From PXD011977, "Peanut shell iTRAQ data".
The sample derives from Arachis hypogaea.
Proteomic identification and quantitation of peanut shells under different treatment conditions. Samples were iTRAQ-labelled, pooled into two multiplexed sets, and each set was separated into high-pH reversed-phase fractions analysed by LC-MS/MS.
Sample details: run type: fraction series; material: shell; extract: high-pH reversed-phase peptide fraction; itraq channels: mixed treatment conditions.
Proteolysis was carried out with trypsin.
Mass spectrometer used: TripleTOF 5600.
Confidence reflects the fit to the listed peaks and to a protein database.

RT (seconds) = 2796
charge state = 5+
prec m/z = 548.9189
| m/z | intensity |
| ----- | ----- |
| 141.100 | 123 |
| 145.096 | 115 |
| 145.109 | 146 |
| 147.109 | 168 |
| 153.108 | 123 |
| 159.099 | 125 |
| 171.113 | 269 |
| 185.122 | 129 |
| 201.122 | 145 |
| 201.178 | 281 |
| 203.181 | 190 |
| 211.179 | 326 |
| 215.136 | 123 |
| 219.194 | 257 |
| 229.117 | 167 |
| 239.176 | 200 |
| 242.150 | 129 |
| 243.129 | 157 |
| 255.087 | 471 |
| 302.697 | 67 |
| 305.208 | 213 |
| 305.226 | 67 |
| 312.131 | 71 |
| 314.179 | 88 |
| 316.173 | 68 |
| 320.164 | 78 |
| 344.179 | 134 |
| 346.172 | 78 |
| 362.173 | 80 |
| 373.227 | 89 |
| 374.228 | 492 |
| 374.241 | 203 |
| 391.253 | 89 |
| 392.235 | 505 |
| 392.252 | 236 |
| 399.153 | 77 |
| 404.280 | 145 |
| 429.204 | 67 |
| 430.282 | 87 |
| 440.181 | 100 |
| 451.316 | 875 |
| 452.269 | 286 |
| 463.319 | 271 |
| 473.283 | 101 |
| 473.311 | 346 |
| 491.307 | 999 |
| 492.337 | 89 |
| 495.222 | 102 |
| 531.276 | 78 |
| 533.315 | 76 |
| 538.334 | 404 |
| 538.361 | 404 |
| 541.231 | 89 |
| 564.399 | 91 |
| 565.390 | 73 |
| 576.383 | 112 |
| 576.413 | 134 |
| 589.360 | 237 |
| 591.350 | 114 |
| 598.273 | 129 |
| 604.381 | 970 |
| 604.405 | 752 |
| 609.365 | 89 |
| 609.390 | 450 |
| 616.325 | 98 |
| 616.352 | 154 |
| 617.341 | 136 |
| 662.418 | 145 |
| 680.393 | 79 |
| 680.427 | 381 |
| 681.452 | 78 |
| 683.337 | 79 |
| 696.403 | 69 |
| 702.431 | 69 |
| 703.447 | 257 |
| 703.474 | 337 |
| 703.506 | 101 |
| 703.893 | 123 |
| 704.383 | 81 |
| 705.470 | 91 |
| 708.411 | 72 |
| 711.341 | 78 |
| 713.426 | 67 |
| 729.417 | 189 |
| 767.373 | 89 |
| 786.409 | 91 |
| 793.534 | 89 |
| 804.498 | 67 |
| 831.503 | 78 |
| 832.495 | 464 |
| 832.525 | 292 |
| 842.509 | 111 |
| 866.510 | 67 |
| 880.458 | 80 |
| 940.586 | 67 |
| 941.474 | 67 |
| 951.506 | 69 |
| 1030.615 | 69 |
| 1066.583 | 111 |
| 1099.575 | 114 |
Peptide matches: {"[iTRAQ8plex]-SVLVEPTSGNTGIGLAFIAASK[iTRAQ8plex]": "90%"}
Modifications: an iTRAQ 8-plex tag on the N-terminus and an iTRAQ 8-plex tag on K22
Elemental formula: C109[13C]14H206N30[15N]2O37
Explained intensity: 33%
Cleavages seen: 11 of 21
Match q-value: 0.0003
Precursor neutral mass: 2739.558 Da
Annotated peaks: 451.316: y1 +K[iTRAQ8plex]; 538.361: y2 +S; 609.390: y3 +A; 680.427: y4 +A; 940.586: y6 +FI; 392.252: b1 +[iTRAQ8plex]-S; 491.307: b2 +V; 604.405: b3 +L; 703.474: b4 +V; 832.495: b5 +E; 1030.615: b7 +PT; 662.418: y4-H2O; 473.311: b2-H2O; 463.319: a2; 576.413: a3; 242.150: int GLA